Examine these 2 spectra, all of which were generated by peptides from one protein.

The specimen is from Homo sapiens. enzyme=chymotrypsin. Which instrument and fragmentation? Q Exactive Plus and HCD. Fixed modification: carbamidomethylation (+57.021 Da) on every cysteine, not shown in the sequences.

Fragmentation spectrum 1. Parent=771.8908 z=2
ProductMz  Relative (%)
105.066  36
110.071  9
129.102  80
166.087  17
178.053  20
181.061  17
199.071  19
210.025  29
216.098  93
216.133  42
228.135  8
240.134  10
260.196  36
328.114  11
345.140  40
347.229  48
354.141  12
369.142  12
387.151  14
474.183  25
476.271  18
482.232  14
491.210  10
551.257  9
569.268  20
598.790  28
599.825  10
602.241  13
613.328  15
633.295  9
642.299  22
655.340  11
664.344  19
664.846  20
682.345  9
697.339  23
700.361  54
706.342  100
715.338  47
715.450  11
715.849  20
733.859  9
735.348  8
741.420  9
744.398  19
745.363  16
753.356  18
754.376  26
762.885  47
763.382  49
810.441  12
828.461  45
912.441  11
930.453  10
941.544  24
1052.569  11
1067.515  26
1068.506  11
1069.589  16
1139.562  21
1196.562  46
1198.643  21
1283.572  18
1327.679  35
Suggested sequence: SQEEQLKSHESKL 99%
Peak annotations:
b12 2+: 706.34
b2: 216.10
y6: 700.36
precursor-NH3 2+: 763.38
y3: 347.23
precursor-H2O 2+: 762.89
b10: 1196.56
y7: 828.46
KS internal: 216.13
b3: 345.14
y2: 260.20
y11: 1327.68
b9: 1067.52
b4: 474.18
y8: 941.54
b12-H2O 2+: 697.34
b11 2+: 642.30
y10: 1198.64
y11 2+ 13C: 664.85
y11 2+: 664.34
b2-NH3: 199.07
b11: 1283.57
y4: 476.27
y9: 1069.59
y5: 613.33
KSHE internal: 482.23
QEE internal: 387.15
b5: 602.24
SHE internal: 354.14
y7-H2O: 810.44
QEE-H2O internal: 369.14
y9-NH3: 1052.57
b8-H2O: 912.44
y11-H2O 2+: 655.34
b3-NH3: 328.11
b8: 930.45
y10 2+: 599.83
b11-H2O 2+: 633.30
y6-H2O: 682.35
immonium H: 110.07

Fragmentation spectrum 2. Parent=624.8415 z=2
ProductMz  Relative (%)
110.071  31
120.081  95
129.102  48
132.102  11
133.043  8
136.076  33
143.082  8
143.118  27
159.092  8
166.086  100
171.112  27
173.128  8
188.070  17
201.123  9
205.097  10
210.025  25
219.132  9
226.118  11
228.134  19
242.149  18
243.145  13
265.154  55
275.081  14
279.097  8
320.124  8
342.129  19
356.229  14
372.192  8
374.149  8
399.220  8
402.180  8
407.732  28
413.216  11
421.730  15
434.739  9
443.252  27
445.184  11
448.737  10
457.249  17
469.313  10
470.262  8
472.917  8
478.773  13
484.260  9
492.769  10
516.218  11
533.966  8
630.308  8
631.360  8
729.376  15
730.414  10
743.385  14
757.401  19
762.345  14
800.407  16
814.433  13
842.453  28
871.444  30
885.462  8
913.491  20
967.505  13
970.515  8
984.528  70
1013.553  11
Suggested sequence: INKINCVAAVF 99%
Peak annotations:
y1: 166.09
immonium F: 120.08
b9: 984.53
y2: 265.15
b7: 842.45
VA-CO internal: 143.12
VA internal: 171.11
b8: 913.49
b2: 228.13
VAA internal: 242.15
b8 2+: 457.25
b7 2+: 421.73
NC internal: 275.08
b6: 743.39
b3: 356.23
b9-NH3: 967.51
NK internal: 243.15
b7-NH3 2+: 413.22
NCVA internal: 445.18
b4: 469.31
b8-NH3 2+: 448.74
b9 2+: 492.77
b9-NH3 2+: 484.26
AA internal: 143.08
immonium C(cam): 133.04
NCV internal: 374.15
b6 2+: 372.19
CVAA internal: 402.18

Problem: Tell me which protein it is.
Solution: PH and SEC7 domain-containing protein 3 (PSD3, Q9NYI0).

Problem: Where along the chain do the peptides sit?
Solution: INKINCVAAVF (890-900), SQEEQLKSHESKL (928-940).

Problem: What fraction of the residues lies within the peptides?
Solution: Covered: 24 of 1048 residues = 2%.